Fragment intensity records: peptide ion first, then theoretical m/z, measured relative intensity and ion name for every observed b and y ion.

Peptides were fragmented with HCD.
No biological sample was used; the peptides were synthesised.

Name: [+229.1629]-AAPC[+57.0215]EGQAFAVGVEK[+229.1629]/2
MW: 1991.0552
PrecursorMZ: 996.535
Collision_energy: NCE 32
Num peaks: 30
301.207 47 b1
372.244 100 b2
376.276 40 y1
469.297 2 b3
505.318 30 y2
604.387 10 y3
629.328 7 b4
661.408 70 y4
758.370 21 b5
760.477 31 y5
810.916 21 y13++
815.392 7 b6
831.514 32 y6
846.435 10 y14++
943.451 20 b7
978.582 26 y7
1014.488 21 b8
1049.619 23 y8
1161.556 18 b9
1177.678 4 y9
1232.593 23 b10
1234.699 22 y10
1331.661 23 b11
1363.742 7 y11
1388.683 7 b12
1487.751 10 b13
1523.773 5 y12
1616.794 10 b14
1620.825 51 y13
1691.862 11 y14

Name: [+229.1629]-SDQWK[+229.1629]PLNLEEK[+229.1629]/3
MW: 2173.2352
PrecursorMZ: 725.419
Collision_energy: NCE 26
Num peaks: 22
317.202 4 b1
376.276 12 y1
432.229 43 b2
505.318 12 y2
536.316 8 y7++
552.316 100 b5++
560.288 6 b3
600.843 4 b6++
634.361 13 y3
657.385 27 b7++
714.406 30 b8++
714.945 17 y8++
747.445 9 y4
770.948 21 b9++
807.985 8 y9++
835.469 19 b10++
861.488 17 y5
872.014 63 y10++
899.991 13 b11++
929.527 9 y11++
1071.625 44 y7
1103.625 6 b5

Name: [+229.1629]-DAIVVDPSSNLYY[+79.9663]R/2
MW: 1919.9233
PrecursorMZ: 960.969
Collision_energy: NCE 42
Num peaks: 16
175.119 33 y1
345.197 83 b1
416.234 100 b2
418.149 9 y2
529.318 82 b3
581.212 7 y3
628.387 45 b4
694.296 6 y4
727.455 15 b5
808.339 3 y5
842.482 37 b6
895.371 5 y6
1079.456 53 y8
1227.642 1 b10
1293.551 1 y10
1392.620 1 y11

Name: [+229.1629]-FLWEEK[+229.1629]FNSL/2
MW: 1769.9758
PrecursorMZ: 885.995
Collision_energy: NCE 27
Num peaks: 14
377.239 71 b1
490.323 79 b2
646.376 54 b6++
676.402 30 b3
719.910 55 b7++
776.932 100 b8++
805.445 35 b4
820.448 92 b9++
837.503 32 y5
934.487 32 b5
966.546 29 y6
1095.588 24 y7
1281.668 37 y8
1394.752 27 y9

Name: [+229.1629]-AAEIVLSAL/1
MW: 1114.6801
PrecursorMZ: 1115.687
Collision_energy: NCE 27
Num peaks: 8
301.207 7 b1
372.244 9 b2
501.287 29 b3
614.371 60 b4
713.440 100 b5
826.524 94 b6
913.556 56 b7
984.593 26 b8

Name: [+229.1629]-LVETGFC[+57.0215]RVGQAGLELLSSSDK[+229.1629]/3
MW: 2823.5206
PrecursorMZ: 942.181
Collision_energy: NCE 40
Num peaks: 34
343.254 64 b1
376.276 100 y1
442.323 25 b2
491.303 9 y2
571.365 28 b3
578.335 11 y3
596.821 5 b8++
665.367 23 y4
672.413 12 b4
674.866 3 b10++
729.434 17 b5
738.909 7 y12++
752.399 38 y5
774.414 2 b12++
802.924 10 b13++
859.466 8 b14++
865.483 19 y6
876.503 18 b6
923.988 35 b15++
978.567 13 y7
980.530 12 b16++
1036.533 6 b7
1037.072 5 b17++
1048.554 3 y17++
1077.065 5 y18++
1080.588 4 b18++
1107.609 10 y8
1127.589 9 y19++
1192.110 7 y20++
1225.133 7 b21++
1241.644 10 y21++
1277.715 7 y10
1348.724 6 b10
1533.832 4 y13

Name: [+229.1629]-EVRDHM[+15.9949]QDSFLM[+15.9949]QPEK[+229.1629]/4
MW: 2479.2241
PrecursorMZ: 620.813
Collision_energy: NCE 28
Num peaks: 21
301.689 39 y3++
365.718 2 y4++
376.276 14 y1
439.236 4 y5++
448.545 2 b9+++
497.568 7 b10+++
505.318 11 y2
535.263 12 b11+++
584.275 26 b12+++
584.615 19 y12+++
602.371 100 y3
626.961 9 b13+++
628.798 6 b8++
672.314 9 b9++
729.409 1 b4
730.430 9 y4
745.848 43 b10++
802.390 50 b11++
875.908 18 b12++
876.418 15 y12++
939.937 9 b13++

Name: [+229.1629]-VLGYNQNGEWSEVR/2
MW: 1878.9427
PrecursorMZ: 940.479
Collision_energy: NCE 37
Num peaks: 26
175.119 53 y1
274.187 53 y2
329.239 100 b1
403.230 5 y3
442.323 40 b2
490.262 10 y4
499.344 37 b3
662.407 21 b4
676.341 32 y5
776.450 20 b5
805.384 3 y6
862.405 13 y7
904.509 12 b6
976.448 10 y8
1018.552 8 b7
1075.573 6 b8
1104.507 8 y9
1204.616 14 b9
1218.550 11 y10
1381.613 6 y11
1390.695 2 b10
1438.635 22 y12
1477.727 3 b11
1551.719 22 y13
1606.770 2 b12
1705.838 6 b13

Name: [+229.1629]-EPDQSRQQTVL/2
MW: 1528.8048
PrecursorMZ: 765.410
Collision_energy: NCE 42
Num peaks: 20
132.102 1 y1
231.170 12 y2
332.218 10 y3
359.213 100 b1
456.266 5 b2
471.746 13 b6++
535.775 3 b7++
571.292 51 b3
586.307 4 y10++
599.804 5 b8++
650.328 6 b9++
699.351 19 b4
699.862 3 b10++
744.436 3 y6
786.383 11 b5
831.468 4 y7
942.484 7 b6
959.527 33 y8
1074.554 3 y9
1171.607 32 y10

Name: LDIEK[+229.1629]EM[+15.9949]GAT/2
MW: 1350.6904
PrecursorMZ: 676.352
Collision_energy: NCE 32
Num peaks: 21
120.066 21 y1
191.103 12 y2
229.118 91 b2
342.202 35 b3
395.159 24 y4
414.755 15 b5++
471.245 32 b4
479.276 26 b6++
505.755 9 y7++
524.202 12 y5
552.794 41 b7++
562.297 47 y8++
581.305 50 b8++
616.823 56 b9++
828.503 100 b5
881.460 71 y6
957.545 94 b6
1010.503 59 y7
1104.581 24 b7
1123.587 12 y8
1161.602 9 b8

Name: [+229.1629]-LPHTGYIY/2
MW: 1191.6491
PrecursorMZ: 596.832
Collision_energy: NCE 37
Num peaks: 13
182.081 4 y1
295.165 6 y2
339.710 38 b4++
343.254 37 b1
368.221 100 b5++
440.307 20 b2
449.753 33 b6++
506.295 3 b7++
577.366 36 b3
678.414 5 b4
735.435 16 b5
850.409 1 y7
898.498 10 b6

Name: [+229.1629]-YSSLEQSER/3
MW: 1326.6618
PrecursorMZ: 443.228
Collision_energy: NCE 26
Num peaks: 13
175.119 26 y1
304.162 9 y2
324.651 4 y5++
381.193 8 y6++
391.194 37 y3
480.266 35 b2
519.252 75 y4
567.298 80 b3
648.295 100 y5
680.382 16 b4
761.379 16 y6
809.424 5 b5
848.411 7 y7